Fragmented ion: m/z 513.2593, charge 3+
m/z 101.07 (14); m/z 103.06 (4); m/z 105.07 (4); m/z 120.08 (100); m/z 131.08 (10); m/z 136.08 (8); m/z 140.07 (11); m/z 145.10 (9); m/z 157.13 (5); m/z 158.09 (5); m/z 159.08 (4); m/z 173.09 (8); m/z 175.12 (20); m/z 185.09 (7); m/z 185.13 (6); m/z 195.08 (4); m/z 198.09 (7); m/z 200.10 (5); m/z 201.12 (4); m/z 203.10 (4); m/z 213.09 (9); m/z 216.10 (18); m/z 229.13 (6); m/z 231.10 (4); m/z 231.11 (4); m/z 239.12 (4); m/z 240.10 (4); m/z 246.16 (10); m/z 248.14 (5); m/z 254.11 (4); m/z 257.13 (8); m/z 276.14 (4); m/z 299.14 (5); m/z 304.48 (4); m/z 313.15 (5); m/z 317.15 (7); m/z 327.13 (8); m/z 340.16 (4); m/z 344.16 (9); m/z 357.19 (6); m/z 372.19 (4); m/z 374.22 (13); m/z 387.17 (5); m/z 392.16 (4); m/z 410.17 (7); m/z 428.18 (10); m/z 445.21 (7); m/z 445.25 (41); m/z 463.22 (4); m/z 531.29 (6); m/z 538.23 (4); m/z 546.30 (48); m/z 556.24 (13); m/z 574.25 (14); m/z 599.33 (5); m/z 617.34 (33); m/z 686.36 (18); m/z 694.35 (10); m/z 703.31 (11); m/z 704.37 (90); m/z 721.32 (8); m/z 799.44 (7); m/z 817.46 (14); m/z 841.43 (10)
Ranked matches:
1. ETSQQFLSATAQAR - favoured
Annotated peaks: imm Q = 101.07, imm F = 120.08, SA-CO internal = 131.08, AT-CO internal = 145.10, y1-NH3 = 158.09, SA internal = 159.08, AT internal = 173.09, y1 = 175.12, SQ-H2O internal = 198.09, AQ internal = 200.10, LS internal = 201.12, a2 = 203.10, b2-H2O = 213.09, SQ internal = 216.10, y2-NH3 = 229.13, b2 = 231.10, y2 = 246.16, QF-CO internal = 248.14, QQ internal = 257.13, QF internal = 276.14, TSQ-H2O internal = 299.14, TSQ internal = 317.15, SQQ internal = 344.16, y3-NH3 = 357.19, ATAQ internal = 372.19, y3 = 374.22, b4-H2O = 428.18, TSQQ internal = 445.21, y4 = 445.25, y5 = 546.30, b5-H2O = 556.24, b5 = 574.25, y6-H2O = 599.33, y6 = 617.34, y7-H2O = 686.36, b6-H2O = 703.31, y7 = 704.37, b6 = 721.32, y8-H2O = 799.44, y8 = 817.46

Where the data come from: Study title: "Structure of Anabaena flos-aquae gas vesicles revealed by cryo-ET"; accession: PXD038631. Source species: Dolichospermum flos-aquae 04-10. The sample: material: purified gas vesicles; treatment: cross-linker DSSO. The sample was digested using trypsin. The mass spectrometer used was Q Exactive HF, with HCD as the fragmentation method.